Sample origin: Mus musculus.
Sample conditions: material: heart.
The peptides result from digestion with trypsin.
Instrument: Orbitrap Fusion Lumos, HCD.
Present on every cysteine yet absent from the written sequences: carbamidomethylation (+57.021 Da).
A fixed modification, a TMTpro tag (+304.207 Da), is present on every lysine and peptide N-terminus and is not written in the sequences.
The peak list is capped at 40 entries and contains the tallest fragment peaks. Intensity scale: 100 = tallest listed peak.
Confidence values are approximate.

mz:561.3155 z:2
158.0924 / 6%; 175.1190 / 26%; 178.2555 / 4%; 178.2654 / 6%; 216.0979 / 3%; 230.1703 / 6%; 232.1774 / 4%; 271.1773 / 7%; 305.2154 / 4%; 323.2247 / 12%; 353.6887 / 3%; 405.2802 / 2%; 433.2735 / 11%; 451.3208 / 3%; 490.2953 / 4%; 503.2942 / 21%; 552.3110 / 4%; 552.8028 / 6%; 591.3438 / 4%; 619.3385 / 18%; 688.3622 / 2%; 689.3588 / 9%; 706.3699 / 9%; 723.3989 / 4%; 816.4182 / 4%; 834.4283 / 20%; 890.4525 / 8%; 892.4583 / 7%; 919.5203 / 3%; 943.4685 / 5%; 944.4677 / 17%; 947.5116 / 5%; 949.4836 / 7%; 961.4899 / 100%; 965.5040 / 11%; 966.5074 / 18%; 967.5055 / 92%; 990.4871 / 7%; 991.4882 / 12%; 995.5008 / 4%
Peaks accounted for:
y1	175.1190
y4	503.2942
y6	689.3588
b1	433.2735
b2	490.2953
b3	619.3385
b4	706.3699
b5	834.4283
b6	947.5116
y1-NH3	158.0924
y2-NH3	271.1773
b4-H2O	688.3622
b5-H2O	816.4182
a1	405.2802
a3	591.3438
a6	919.5203
precursor-H2O++	552.3110
precursor-NH3++	552.8028
intact tag	305.2154
Putative peptide: QGESQLR
Assignment confidence: 0.99
Elemental formula: C40[13C]7H81N13[15N]2O16 | Cleavages seen: 6 of 6 | Protein match: Titin (Ttn, A2ASS6) | Location: 16550-16556 | Precursor neutral mass: 1120.616 Da